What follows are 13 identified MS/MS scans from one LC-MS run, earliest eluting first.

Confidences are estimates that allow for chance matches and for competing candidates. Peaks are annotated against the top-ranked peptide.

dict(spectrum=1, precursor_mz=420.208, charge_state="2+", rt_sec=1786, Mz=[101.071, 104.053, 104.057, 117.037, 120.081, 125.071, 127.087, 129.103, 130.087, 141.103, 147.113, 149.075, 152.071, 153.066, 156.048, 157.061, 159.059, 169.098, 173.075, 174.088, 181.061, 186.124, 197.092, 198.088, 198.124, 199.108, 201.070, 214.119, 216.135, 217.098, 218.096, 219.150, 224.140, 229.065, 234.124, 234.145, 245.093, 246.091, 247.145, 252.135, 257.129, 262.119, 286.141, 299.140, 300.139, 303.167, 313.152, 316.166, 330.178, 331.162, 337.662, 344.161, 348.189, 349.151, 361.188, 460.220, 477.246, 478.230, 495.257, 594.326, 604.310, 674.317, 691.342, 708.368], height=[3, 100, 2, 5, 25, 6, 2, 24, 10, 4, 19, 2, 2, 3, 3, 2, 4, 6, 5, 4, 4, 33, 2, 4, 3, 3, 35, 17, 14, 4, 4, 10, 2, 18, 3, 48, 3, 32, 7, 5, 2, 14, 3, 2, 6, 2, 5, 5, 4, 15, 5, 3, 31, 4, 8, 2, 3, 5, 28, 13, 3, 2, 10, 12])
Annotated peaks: M immonium at 104.053; y2 at 234.145; internal NV-CO at 186.124; b2 at 246.091; y3 at 348.189; y4 at 495.257; F immonium at 120.081; y1-H2O at 129.103; y1 at 147.113; b2-NH3 at 229.065; internal NV at 214.119; y3-NH3 at 331.162; y2-H2O at 216.135; internal FN at 262.119; y5 at 594.326; y6 at 708.368; y6-NH3 at 691.342; internal VF-CO at 219.150; y1-NH3 at 130.087; internal NVF at 361.188; internal VF at 247.145; y4-NH3 at 478.230; y3-H2O at 330.178; a2 at 218.096; internal FNS at 349.151; internal FN-CO at 234.124; y4-H2O at 477.246
Call: MNVFNSK (very high, 99%)

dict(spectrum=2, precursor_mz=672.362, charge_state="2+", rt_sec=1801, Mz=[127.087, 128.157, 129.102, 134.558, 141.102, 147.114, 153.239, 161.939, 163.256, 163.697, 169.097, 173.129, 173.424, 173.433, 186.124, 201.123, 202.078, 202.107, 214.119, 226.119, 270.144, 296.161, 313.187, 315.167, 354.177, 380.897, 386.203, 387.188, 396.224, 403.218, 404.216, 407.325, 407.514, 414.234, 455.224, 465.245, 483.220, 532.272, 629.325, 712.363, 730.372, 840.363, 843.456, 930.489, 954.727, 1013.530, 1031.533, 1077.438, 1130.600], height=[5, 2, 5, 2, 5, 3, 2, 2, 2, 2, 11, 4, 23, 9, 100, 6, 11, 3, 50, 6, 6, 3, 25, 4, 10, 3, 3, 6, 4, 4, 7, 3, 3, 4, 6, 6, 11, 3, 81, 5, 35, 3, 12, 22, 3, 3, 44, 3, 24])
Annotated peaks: a2 at 186.124; y5 at 629.325; b2 at 214.119; y9 at 1031.533; y6 at 730.372; b3 at 313.187; y10 at 1130.600; y8 at 930.489; y7 at 843.456; internal PQQE at 483.220; internal PQQ at 354.177; y3 at 404.216; internal VT at 201.123; internal TPQQ at 455.224; internal PQ at 226.119; y3-NH3 at 387.188; y6-H2O at 712.363; y1-H2O at 129.102; b4 at 414.234; b4-H2O at 396.224; internal VT-CO at 173.129; internal TSIT at 403.218; y3-H2O at 386.203; y9-H2O at 1013.530; y4 at 532.272; b3-NH3 at 296.161; y1 at 147.114
Call: NVVTSITPQQEK (very high, 99%)

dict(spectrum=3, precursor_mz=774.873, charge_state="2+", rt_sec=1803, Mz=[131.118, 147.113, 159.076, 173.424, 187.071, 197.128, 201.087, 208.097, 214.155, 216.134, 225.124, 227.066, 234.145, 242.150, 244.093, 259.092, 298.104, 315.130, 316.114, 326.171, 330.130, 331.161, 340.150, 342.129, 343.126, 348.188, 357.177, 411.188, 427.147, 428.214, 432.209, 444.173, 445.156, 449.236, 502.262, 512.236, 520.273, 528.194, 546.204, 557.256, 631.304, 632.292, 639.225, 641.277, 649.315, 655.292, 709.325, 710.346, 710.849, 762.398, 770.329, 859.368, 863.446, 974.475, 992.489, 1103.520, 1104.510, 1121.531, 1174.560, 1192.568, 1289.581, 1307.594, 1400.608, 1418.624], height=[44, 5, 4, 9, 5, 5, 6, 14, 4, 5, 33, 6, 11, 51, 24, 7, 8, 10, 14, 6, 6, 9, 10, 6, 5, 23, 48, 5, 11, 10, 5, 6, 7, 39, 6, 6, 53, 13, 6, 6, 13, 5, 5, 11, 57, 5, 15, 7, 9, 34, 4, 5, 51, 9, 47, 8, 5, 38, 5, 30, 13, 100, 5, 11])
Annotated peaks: y12 at 1307.594; y6 at 649.315; y5 at 520.273; y8 at 863.446; b2 at 242.150; b3 at 357.177; y9 at 992.489; y4 at 449.236; y10 at 1121.531; y7 at 762.398; b2-NH3 at 225.124; y11 at 1192.568; internal QD at 244.093; y3 at 348.188; y13-H2O 2+ at 709.325; internal DAE at 316.114; y6-H2O at 631.304; y12-H2O at 1289.581; y2 at 234.145; y13-NH3 at 1418.624; internal QDA at 315.130; b3-NH3 at 340.150; b4 at 428.214; y9-H2O at 974.475; y3-NH3 at 331.161; y10-H2O at 1103.520; internal DAE-H2O at 298.104; internal DAEE at 445.156; internal EE at 259.092; internal QDAE at 444.173; internal AEE at 330.130; internal AE at 201.087; y5-H2O at 502.262; b5 at 557.256; y2-H2O at 216.134; y6-NH3 at 632.292; y11-H2O at 1174.560; y4-NH3 at 432.209; y1 at 147.113; internal DA at 187.071; y10-NH3 at 1104.510; b4-NH3 at 411.188; a2 at 214.155; internal DA-CO at 159.076
Call: LQDAEETIEATNSK (very high, 99%)

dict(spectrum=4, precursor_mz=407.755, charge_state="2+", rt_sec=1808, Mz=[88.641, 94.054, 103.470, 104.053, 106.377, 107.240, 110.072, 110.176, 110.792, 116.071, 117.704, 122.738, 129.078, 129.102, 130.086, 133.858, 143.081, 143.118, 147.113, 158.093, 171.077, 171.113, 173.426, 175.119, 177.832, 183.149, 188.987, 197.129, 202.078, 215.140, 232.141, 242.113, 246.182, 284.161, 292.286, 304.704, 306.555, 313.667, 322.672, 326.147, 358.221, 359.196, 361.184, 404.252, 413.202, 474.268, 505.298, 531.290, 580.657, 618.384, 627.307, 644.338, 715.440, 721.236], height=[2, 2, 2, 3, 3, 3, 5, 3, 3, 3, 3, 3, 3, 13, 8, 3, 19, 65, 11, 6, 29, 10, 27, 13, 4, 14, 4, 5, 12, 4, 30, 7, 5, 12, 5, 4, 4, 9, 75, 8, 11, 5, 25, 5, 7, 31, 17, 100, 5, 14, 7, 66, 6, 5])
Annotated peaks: y5 at 505.298; y6 at 618.384; y1-H2O at 129.102; y7 2+ at 358.221; y1 at 147.113; y1-NH3 at 130.086; y7 at 715.440; y4 at 404.252; y2 at 246.182; b2 at 197.129
Call: VPLTSAVK (high, 90%)

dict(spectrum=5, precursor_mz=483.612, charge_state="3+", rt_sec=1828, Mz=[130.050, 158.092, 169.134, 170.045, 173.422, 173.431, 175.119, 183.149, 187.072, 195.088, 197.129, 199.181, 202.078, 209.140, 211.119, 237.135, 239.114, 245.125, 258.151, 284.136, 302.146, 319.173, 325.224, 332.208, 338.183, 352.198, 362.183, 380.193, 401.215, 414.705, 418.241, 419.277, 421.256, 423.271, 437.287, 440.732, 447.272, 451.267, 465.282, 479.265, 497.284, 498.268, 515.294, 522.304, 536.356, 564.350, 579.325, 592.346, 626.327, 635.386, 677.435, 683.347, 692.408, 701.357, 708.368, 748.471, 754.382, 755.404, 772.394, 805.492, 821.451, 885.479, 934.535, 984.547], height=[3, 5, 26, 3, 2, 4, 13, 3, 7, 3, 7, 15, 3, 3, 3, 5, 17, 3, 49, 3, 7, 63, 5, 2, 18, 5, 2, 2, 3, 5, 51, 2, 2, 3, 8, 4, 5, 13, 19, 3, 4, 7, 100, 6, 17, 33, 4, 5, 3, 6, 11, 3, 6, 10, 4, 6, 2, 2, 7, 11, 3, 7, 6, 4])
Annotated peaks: y5 at 515.294; y3 at 319.173; y4 at 418.241; y5 2+ at 258.151; b5 at 564.350; internal PV-CO at 169.134; b4 at 465.282; internal THV at 338.183; a5 at 536.356; internal TH at 239.114; a2 at 199.181; y1 at 175.119; internal ITHV at 451.267; b6 at 677.435; b8 at 805.492; y7 at 701.357; a4 at 437.287; y5-NH3 at 498.268; y8 at 772.394; y3-NH3 at 302.146; y9 at 885.479; internal PV at 197.129; internal GE at 187.072; b9 at 934.535; b7 at 748.471; internal HV at 237.135; y1-NH3 at 158.092; internal ITH at 352.198; b4-H2O at 447.272; y5-H2O at 497.284; y10 at 984.547; y7-H2O at 683.347; internal TH-CO at 211.119; internal HV-CO at 209.140; y4-NH3 at 401.215; y2-NH3 at 245.125; y6-H2O at 626.327; internal HVLA at 421.256; y8-H2O at 754.382
Call: LITHVLAGEPVGSR (very high, 99%)

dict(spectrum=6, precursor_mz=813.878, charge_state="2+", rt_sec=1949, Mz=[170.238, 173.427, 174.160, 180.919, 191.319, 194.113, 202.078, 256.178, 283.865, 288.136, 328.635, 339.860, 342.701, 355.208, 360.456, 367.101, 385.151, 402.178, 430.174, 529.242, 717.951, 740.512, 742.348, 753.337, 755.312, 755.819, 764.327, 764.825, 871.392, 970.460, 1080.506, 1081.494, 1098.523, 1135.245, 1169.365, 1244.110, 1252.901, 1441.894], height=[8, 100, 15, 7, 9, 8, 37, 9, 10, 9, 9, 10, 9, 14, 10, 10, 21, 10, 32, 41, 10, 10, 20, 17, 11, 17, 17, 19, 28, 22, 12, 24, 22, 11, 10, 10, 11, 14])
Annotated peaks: b5 at 529.242; b4 at 430.174; y9 at 871.392; y11-NH3 at 1081.494; y10 at 970.460; y11 at 1098.523; y8 at 742.348; y3 at 355.208; y11-H2O at 1080.506; a4 at 402.178; a3 at 288.136
Call: (pyro)-QGFNVQVESGAGDHAK (high, 90%)

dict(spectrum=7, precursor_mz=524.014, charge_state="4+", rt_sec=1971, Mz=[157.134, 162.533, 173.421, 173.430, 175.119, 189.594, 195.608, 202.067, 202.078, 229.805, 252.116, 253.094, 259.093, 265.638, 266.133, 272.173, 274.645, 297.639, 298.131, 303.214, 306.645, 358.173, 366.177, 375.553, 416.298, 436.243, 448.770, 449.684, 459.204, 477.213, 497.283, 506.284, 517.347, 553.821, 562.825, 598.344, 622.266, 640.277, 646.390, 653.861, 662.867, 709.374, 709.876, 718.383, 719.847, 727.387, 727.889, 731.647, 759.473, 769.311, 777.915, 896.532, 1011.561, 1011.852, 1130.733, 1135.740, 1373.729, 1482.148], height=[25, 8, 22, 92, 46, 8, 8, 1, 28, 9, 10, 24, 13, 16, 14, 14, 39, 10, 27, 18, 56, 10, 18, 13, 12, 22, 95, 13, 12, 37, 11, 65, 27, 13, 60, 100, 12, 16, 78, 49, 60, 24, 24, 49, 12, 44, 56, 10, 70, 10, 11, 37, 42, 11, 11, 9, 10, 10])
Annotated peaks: y10 2+ at 598.344; y7 2+ at 448.770; y5 at 646.390; y6 at 759.473; y8 2+ at 506.284; y11 2+ at 662.867; y9 2+ at 562.825; y12 2+ iso1 at 727.889; y11-H2O 2+ at 653.861; y12-H2O 2+ at 718.383; y1 at 175.119; y12 2+ at 727.387; y8 at 1011.561; b4 at 477.213; y7 at 896.532; y4 at 517.347; internal DH at 253.094; internal LDH at 366.177; y2 at 303.214; b5 at 640.277; internal EE at 259.093; b7 2+ at 449.684; y9 3+ at 375.553; y9-H2O 2+ at 553.821; b4-H2O at 459.204; y3 at 416.298; b5-H2O at 622.266; y8-H2O 2+ at 497.283
Call: M(ox)KNSYEEALDHLETLKR (very high, 99%)

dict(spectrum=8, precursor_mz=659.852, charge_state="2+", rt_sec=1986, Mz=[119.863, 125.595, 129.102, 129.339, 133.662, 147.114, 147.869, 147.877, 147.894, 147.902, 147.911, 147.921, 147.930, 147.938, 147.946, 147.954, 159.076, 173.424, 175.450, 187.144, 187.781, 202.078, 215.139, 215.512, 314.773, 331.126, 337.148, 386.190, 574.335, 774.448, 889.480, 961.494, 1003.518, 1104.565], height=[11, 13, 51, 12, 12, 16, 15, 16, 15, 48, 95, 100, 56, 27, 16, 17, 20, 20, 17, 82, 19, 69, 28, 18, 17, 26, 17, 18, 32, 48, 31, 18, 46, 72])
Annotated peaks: a2 at 187.144; y10 at 1104.565; y7 at 774.448; y9 at 1003.518; y5 at 574.335; y8 at 889.480; b2 at 215.139; internal TND at 331.126
Call: TLTNDISSLQAR (high, 90%)

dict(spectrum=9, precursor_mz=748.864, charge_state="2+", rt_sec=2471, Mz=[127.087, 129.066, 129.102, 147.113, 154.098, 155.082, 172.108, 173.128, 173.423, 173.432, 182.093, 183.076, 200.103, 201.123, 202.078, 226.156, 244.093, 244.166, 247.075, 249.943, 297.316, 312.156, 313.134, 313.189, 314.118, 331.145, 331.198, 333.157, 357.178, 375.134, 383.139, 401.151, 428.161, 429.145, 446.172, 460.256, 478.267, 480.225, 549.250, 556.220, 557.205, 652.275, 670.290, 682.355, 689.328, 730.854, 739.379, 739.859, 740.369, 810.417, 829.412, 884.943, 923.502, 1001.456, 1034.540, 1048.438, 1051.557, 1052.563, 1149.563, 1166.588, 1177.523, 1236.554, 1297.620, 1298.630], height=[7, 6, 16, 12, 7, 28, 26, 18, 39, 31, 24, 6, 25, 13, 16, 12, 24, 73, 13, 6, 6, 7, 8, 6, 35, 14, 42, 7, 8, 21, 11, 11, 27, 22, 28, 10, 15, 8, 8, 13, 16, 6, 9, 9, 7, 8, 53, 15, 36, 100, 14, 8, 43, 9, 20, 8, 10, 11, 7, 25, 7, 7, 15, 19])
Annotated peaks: y8 at 810.417; y2 at 244.166; y7 at 739.379; y9 at 923.502; y3 at 331.198; b3-NH3 at 314.118; b4 at 446.172; b4-H2O at 428.161; a2 at 172.108; y11 at 1166.588; b2 at 200.103; b2-H2O at 182.093; internal DQ at 244.093; b4-NH3 at 429.145; internal MDQ at 375.134; y10-NH3 at 1034.540; y12 iso1 at 1298.630; y1-H2O at 129.102; b5-NH3 at 557.205; y4 at 478.267; precursor-H2O 2+ at 739.859; y12 at 1297.620; b3 at 331.145; internal MD at 247.075; b5-H2O at 556.220; y1 at 147.113; y2-H2O at 226.156; y10 iso1 at 1052.563; y10 at 1051.557; y4-H2O at 460.256; b10-H2O at 1001.456; y6 at 682.355; b6-NH3 at 670.290; b3-H2O at 313.134; internal DQI at 357.178; y11-NH3 at 1149.563; internal AGGF at 333.157; b2-NH3 at 183.076; internal AG at 129.066; y3-H2O at 313.189
Call: QAMDQIAGGFFSPK (very high, 99%)

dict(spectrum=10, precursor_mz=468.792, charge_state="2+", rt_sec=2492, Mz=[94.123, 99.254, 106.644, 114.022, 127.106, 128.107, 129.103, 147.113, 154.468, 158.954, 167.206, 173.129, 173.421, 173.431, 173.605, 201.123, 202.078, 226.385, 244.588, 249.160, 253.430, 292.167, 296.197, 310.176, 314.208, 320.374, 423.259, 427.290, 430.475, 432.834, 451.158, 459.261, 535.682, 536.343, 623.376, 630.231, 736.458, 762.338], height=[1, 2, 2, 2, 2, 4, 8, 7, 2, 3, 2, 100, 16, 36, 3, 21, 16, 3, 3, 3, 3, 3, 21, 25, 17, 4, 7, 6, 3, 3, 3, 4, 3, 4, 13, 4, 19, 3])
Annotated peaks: a2 at 173.129; y2 at 310.176; b3-H2O at 296.197; b2 at 201.123; y6 at 736.458; b3 at 314.208; y5 at 623.376; y1-H2O at 129.103; y3 at 423.259; y1 at 147.113; internal IISL at 427.290; y4 at 536.343; y2-H2O at 292.167
Call: SIISLLYK (very high, 99%)

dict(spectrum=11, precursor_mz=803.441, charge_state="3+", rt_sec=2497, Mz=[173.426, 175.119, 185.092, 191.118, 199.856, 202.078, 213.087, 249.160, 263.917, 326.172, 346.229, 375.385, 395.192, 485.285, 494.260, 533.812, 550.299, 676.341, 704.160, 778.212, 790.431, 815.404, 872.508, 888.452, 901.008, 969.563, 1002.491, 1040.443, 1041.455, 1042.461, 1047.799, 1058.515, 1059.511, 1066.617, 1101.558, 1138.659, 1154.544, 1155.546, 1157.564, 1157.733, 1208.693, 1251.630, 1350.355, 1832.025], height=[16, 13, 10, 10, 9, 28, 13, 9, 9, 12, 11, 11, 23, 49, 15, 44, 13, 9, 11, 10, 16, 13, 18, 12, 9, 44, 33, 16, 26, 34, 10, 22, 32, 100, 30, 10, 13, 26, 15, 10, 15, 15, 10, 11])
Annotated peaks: y10 at 1066.617; y9 2+ at 485.285; y9 at 969.563; y10 2+ at 533.812; b11 at 1002.491; b12 at 1101.558; internal PAPE at 395.192; y8 at 872.508; y12 at 1208.693; b7 at 550.299; internal PEV at 326.172
Call: AAAPAPAPEPEVVAAPPPLDLSTVK (high, 90%)

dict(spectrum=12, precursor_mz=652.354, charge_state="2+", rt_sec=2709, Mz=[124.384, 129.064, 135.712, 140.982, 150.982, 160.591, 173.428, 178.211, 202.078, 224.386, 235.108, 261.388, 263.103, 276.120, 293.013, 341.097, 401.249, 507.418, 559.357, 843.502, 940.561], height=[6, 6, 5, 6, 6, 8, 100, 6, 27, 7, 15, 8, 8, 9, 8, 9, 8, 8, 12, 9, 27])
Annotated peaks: y9 at 940.561; a2 at 235.108; y5 at 559.357; y8 at 843.502; b2 at 263.103
Call: DFTPNGLLASIR (high, 90%)

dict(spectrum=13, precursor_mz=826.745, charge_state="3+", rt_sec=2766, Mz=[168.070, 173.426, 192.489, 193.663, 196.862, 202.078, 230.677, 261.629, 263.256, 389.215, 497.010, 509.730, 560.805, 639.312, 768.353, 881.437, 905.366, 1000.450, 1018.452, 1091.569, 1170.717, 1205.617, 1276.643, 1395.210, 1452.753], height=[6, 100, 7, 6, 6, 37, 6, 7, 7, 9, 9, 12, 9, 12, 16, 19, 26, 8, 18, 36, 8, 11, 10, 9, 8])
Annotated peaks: y10 at 1091.569; b8 at 905.366; y8 at 881.437; b9 at 1018.452; y7 at 768.353; y6 at 639.312; y11 at 1205.617; y12 at 1276.643; y4 at 389.215; b9-H2O at 1000.450
Call: M(ox)QGSLEDQIIAANPLLESYGNAK (high, 90%)

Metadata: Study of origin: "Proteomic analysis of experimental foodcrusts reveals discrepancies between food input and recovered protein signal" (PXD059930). For digestion, trypsin was used. Instrument and fragmentation method: Orbitrap Fusion, HCD.